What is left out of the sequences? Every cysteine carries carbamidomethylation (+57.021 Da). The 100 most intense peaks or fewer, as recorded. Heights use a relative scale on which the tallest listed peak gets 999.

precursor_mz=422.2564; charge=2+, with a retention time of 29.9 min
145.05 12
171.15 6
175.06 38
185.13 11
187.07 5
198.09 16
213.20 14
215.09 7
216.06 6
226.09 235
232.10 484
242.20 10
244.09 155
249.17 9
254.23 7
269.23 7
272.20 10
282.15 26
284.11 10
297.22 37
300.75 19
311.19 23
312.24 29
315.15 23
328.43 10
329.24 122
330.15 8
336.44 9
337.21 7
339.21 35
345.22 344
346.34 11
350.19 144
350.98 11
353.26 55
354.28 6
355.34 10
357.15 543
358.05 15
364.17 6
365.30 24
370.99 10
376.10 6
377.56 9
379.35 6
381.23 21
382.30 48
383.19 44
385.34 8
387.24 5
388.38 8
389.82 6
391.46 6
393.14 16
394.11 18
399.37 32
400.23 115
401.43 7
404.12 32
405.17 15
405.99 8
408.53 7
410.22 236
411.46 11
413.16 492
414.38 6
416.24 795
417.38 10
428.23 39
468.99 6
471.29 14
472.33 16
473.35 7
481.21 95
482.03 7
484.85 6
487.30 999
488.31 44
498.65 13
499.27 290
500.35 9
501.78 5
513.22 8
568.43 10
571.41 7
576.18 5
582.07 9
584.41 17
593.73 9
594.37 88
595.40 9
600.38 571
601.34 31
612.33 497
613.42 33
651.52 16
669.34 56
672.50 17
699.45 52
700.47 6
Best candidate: GSVLAALGR
P(correct): 0.99
Molecular formula: C36H66N12O11 | Share of listed intensity explained: 88% | Backbone bonds with an ion: 7 of 8 | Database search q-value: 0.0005 | Protein: Putative mutator protein MutT4 (mutT4, P9WIX7) | Protein positions: 127-135 | Organism: Mycobacterium tuberculosis | Neutral mass: 842.498 Da | Stretches of unproven order: G1-S2
Labelled peaks: 175.06: y1, 232.10: y2, 345.22: y3, 416.24: y4, 487.30: y5, 600.38: y6, 699.45: y7, 350.19: y7++, 244.09: b3, 357.15: b4, 428.23: b5, 499.27: b6, 612.33: b7, 669.34: b8, 226.09: b3-H2O, 339.21: b4-H2O, 410.22: b5-H2O, 481.21: b6-H2O, 594.37: b7-H2O, 329.24: a4, 400.23: a5, 413.16: prec-H2O++, 358.05: b4 isotope, 417.38: y4 isotope, 482.03: b6-H2O isotope, 488.31: y5 isotope, 500.35: b6 isotope, 595.40: b7-H2O isotope, 601.34: y6 isotope, 613.42: b7 isotope, 700.47: y7 isotope

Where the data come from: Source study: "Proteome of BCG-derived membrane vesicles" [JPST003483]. The sample derives from Mycobacterium tuberculosis variant bovis BCG. Experimental condition: strain: BCG; material: membrane vesicles; extract: SDS-PAGE in-gel tryptic digest. Enzymatic digestion was performed using trypsin. The instrument in this experiment was LTQ Orbitrap Velos Pro. Fragment tolerance: 0.5 m/z.